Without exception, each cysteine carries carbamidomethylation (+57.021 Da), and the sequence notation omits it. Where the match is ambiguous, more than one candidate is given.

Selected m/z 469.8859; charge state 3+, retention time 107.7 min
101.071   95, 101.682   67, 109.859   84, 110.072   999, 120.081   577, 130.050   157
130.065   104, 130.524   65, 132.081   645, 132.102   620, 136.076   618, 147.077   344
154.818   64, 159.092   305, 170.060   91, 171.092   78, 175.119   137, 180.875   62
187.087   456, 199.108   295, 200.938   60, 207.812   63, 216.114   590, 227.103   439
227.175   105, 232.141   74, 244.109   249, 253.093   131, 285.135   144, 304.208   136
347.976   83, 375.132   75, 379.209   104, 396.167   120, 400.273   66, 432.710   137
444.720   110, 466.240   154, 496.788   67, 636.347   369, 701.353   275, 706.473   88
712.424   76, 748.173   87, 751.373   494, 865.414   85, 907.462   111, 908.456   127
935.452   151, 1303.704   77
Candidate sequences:
#1 GWEFHDGLSFGR (99%)
Mods: none
Chemical formula: C65H86N18O18
Share of listed intensity explained: 39%
Bond coverage: 8 of 11
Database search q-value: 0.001
Source protein: Mannosyl-oligosaccharide glucosidase (MOGS, Q13724)
Observed mass: 1406.636 Da
Order taken from the database: G1-W2, E3-F4, G7-L8
Peak labels:
101.071   95 [n/a], 101.682   67 [n/a], 109.859   84 [n/a], 110.072   999 [immonium H], 120.081   577 [immonium F], 130.050   157 [n/a]
130.065   104 [n/a], 130.524   65 [n/a], 132.081   645 [n/a], 132.102   620 [n/a], 136.076   618 [n/a], 147.077   344 [n/a]
154.818   64 [n/a], 159.092   305 [immonium W], 170.060   91 [n/a], 171.092   78 [n/a], 175.119   137 [y1], 180.875   62 [n/a]
187.087   456 [n/a], 199.108   295 [n/a], 200.938   60 [n/a], 207.812   63 [n/a], 216.114   590 [a2], 227.103   439 [n/a]
227.175   105 [n/a], 232.141   74 [y2], 244.109   249 [b2], 253.093   131 [n/a], 285.135   144 [n/a], 304.208   136 [n/a]
347.976   83 [n/a], 375.132   75 [n/a], 379.209   104 [y3], 396.167   120 [n/a], 400.273   66 [n/a], 432.710   137 [n/a]
444.720   110 [y8^2], 466.240   154 [y4], 496.788   67 [n/a], 636.347   369 [y6], 701.353   275 [n/a], 706.473   88 [n/a]
712.424   76 [n/a], 748.173   87 [n/a], 751.373   494 [y7], 865.414   85 [n/a], 907.462   111 [n/a], 908.456   127 [n/a]
935.452   151 [n/a], 1303.704   77 [n/a]

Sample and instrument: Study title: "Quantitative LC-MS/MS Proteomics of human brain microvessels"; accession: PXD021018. This sample is of Homo sapiens origin. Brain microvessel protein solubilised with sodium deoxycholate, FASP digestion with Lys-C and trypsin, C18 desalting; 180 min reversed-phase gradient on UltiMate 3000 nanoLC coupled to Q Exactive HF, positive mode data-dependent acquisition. Sample details: material: brain microvessels; extract: tryptic peptides (FASP). The protease used was trypsin. The fragmentation method was HCD, and the measurements were made on Q Exactive HF.